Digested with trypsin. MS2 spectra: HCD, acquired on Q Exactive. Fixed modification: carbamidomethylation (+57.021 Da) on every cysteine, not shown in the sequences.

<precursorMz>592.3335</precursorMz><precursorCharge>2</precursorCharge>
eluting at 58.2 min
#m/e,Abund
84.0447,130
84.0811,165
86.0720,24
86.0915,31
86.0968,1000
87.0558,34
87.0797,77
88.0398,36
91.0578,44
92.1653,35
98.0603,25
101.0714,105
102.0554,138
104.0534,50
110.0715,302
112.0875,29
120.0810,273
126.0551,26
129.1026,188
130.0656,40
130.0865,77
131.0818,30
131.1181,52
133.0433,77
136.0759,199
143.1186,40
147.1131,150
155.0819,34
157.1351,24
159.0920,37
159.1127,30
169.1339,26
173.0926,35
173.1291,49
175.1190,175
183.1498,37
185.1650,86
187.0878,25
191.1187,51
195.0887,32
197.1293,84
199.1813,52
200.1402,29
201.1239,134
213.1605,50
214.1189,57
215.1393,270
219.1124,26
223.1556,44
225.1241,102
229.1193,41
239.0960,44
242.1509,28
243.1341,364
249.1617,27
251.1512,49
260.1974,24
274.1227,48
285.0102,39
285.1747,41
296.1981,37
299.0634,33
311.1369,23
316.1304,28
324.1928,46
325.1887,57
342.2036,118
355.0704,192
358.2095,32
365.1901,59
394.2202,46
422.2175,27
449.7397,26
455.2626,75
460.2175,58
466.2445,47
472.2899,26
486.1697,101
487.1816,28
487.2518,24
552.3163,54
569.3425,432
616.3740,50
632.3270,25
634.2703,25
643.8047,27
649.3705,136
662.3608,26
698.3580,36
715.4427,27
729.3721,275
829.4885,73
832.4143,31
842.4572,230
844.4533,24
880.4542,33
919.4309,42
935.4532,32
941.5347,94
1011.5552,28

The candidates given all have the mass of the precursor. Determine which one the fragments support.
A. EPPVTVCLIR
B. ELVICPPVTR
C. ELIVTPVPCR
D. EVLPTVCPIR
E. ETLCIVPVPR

Option B.

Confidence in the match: confident
Peak assignments:
86.0968  L/I immonium
569.3425  y5
243.1341  b2
729.3721  y6
215.1393  a2
842.4572  y7
175.1190  y1
102.0554  a1
201.1239  internal VT
84.0447  E-H2O immonium
342.2036  b3
225.1241  b2-H2O
941.5347  y8
185.1650  internal LV-CO
197.1293  internal PV
133.0433  C(cam) immonium
455.2626  y4-NH3
365.1901  y6^2
552.3163  y5-NH3
213.1605  internal LV
173.1291  internal VT-CO
274.1227  internal IC
324.1928  b3-H2O
285.1747  y5^2
358.2095  y3-NH3
112.0875  R-NH3 immonium
169.1339  internal PV-CO
472.2899  y4